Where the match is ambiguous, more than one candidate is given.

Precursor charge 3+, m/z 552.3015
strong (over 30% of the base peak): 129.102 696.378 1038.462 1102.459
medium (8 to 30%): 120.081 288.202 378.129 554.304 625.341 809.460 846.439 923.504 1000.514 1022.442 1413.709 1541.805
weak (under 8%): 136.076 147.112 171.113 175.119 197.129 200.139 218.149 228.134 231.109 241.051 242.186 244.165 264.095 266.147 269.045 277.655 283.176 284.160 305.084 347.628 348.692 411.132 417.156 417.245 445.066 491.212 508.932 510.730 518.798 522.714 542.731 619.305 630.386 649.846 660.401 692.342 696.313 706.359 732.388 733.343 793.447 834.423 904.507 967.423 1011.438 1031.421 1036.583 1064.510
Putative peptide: IKDDFINIAAHELR [secure]
Precursor error: -0.7 ppm; Intensity explained: 35%; Cleavages seen: 12 of 13; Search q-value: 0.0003; Residues the ladder does not order: D4-F5
Assignments:
175.119  y1
288.202  y2
417.245  y3
554.304  y4
277.655  y4²⁺
625.341  y5
696.378  y6
348.692  y6²⁺
809.460  y7
923.504  y8
1036.583  y9
518.798  y9²⁺
649.846  y11²⁺
1413.709  y12
1541.805  y13
242.186  b2
619.305  b5
732.388  b6
846.439  b7
378.129  int(DDF)
491.212  int(DDFI)
120.081  immonium F

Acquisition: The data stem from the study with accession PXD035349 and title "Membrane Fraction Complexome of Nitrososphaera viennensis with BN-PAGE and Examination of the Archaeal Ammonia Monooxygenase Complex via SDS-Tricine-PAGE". The analysed material came from Nitrososphaera viennensis EN76. Conditions of this sample: strain: EN76; material: membrane fraction; medium: freshwater medium with ammonium chloride and pyruvate; setting: continuous bioreactor culture; extract: n-dodecyl-beta-D-maltoside solubilised membrane proteins, gel bands. Peptides were produced with trypsin as the protease. Instrument for these spectra: Q Exactive HF. These are deconvoluted peaks, so an ion of higher charge, the precursor included, can appear at its 1+ m/z.